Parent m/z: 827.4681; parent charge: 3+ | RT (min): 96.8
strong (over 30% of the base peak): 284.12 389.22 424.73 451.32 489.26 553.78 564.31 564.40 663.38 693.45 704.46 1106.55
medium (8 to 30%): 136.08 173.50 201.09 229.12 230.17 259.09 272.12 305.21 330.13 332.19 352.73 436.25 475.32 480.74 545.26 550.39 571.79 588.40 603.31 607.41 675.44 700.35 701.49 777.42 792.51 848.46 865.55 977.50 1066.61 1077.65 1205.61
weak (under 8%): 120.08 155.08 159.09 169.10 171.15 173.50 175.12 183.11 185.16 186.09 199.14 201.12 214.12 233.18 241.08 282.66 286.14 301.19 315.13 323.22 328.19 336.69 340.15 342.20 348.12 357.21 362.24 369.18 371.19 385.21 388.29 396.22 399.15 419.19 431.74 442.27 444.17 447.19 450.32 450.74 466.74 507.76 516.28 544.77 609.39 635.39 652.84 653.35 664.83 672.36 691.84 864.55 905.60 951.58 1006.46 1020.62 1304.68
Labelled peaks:
| m/z | ion |
|---|---|
| 451.32 | y1 +K[+304.2071] |
| 564.40 | y2 +I |
| 693.45 | y3 +E |
| 792.51 | y4 +V |
| 905.60 | y5 +L |
| 1020.62 | y6 +D |
| 1077.65 | y7 +G |
| 436.25 | b1 +[+304.2071]-M |
| 564.31 | b2 +Q |
| 663.38 | b3 +V |
| 777.42 | b4 +N |
| 848.46 | b5 +A |
| 977.50 | b6 +E |
| 1106.55 | b7 +E |
| 1205.61 | b8 +V |
| 1304.68 | b9 +V |
| 675.44 | y3-18 |
| 635.39 | a3 |
| 272.12 | internal-VGD |
| 286.14 | internal-GDL |
| 315.13 | internal-NAE |
| 328.19 | internal-EVV |
| 330.13 | internal-AEE |
| 342.20 | internal-LVE |
| 371.19 | internal-VVGD |
| 385.21 | internal-VGDL |
| 444.17 | internal-NAEE |
| 305.21 | whole tag |
Proposed peptide: [+304.2071]-MQVNAEEVVVGDLVEIK[+304.2071]
Confidence: almost certain
Modifications: a TMTpro tag on the N-terminus and a TMTpro tag on K17; Chemical formula: C97[13C]14H188N22[15N]4O34S; Theoretical neutral mass: 2479.3853 Da; Mass error: -1.1 ppm; Explained intensity: 40%; Bonds covered: 16 of 16; Protein's organism: Rattus norvegicus; Residues the ladder does not order: none

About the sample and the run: Biological source: Rattus norvegicus. The sample: material: whole brain. Proteolysis: trypsin. The mass spectrometer used was Orbitrap Fusion, with HCD as the fragmentation method.